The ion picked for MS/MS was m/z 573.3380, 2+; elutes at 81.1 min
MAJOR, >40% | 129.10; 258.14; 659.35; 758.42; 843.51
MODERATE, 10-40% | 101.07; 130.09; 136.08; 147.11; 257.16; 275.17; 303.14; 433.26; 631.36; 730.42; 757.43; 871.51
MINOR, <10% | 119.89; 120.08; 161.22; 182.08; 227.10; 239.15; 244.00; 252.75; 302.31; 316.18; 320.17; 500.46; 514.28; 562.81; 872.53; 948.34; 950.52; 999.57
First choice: YRLPEVIQK
ID confidence: 0.99
Could also be: none found
Modified residues: none; Elemental formula: C53H88N14O14; Calculated monoisotopic mass: 1144.6604 Da; Precursor mass error: +0.9 ppm; Backbone bonds with an ion: 6 of 8; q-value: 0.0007; From protein: REST corepressor 1 (RCOR1, Q9UKL0); Stretches of unproven order: Y1-R2, P4-E5
Fragment ions: 101.07 Q immonium, 129.10 y1-18, 130.09 y1-17, 136.08 Y immonium, 147.11 y1, 227.10 internal PE, 257.16 y2-18, 258.14 y2-17, 275.17 y2, 303.14 b2-17, 320.17 b2, 433.26 b3, 631.36 a5, 659.35 b5, 730.42 a6, 758.42 b6, 843.51 a7, 871.51 b7, 999.57 b8

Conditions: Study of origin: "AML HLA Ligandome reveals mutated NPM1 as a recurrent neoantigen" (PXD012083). In terms of species, the sample is from Homo sapiens. Conditions of this sample: material: peripheral blood mononuclear cells; clinical group: acute myeloid leukemia; extract: HLA-bound peptides (immunoprecipitation). The spectra come from peptides that were not subjected to protease digestion. The fragments were produced by HCD.